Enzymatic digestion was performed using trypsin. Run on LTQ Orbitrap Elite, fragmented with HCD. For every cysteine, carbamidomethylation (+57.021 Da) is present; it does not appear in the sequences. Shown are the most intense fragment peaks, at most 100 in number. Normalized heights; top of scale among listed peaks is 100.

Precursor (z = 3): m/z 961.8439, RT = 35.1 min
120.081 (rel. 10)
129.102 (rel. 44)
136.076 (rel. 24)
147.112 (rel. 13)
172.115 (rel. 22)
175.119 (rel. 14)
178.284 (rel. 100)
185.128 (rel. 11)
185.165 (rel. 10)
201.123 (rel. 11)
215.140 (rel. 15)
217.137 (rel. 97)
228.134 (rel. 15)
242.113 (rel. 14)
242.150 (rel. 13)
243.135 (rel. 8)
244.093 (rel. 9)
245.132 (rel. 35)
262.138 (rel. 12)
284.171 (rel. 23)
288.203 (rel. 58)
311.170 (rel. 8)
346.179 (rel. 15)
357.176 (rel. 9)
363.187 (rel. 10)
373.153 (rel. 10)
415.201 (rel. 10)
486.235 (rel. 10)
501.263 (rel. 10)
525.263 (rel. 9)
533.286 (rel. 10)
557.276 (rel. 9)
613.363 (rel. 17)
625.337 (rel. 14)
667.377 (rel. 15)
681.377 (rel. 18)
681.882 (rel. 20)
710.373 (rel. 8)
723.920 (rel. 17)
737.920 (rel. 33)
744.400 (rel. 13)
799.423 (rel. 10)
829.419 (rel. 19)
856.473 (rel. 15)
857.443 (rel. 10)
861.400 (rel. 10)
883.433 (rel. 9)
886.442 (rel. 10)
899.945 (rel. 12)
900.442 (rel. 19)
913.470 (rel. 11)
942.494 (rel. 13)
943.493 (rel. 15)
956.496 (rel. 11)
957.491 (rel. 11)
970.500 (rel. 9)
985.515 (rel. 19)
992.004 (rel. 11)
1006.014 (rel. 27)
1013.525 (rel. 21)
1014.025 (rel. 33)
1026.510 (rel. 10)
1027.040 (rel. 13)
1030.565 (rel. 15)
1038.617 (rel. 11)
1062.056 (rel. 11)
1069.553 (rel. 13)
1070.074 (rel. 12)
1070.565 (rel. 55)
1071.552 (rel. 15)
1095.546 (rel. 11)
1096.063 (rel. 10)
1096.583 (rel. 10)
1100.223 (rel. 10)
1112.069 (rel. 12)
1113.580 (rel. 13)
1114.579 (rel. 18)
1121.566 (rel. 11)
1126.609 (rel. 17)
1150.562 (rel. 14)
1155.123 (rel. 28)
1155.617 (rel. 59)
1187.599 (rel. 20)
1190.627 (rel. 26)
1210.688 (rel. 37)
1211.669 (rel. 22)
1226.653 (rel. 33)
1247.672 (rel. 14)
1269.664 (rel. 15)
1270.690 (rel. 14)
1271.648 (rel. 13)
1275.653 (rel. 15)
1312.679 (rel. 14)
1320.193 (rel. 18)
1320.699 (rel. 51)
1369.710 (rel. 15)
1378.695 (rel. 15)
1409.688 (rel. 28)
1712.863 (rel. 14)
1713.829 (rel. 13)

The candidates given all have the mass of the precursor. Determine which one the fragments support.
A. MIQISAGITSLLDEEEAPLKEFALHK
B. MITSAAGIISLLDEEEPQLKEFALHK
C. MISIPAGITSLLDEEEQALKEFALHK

B: MITSAAGIISLLDEEEPQLKEFALHK.

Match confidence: very high, 99%
Fragment annotation: y1 (147.112), y2 (284.171), y6 (744.400), y10 (1210.688), y13^2 (799.423), y14 (1712.863), y15^2 (913.470), y17^2 (1013.525), y18^2 (1070.074), y19^2 (1126.609), y20^2 (1155.123), y21^2 (1190.627), y23^2 (1269.664), y24^2 (1320.193), b2 (245.132), b3 (346.179), b20^2 (1070.565), y1-H2O (129.102), b4-H2O (415.201), b5-H2O (486.235), b6-H2O (557.276), b20-NH3^2 (1062.056), a2 (217.137), int. AGI (242.150), imm F (120.081), y17^2+i (1014.025), y20^2+i (1155.617), y24^2+i (1320.699)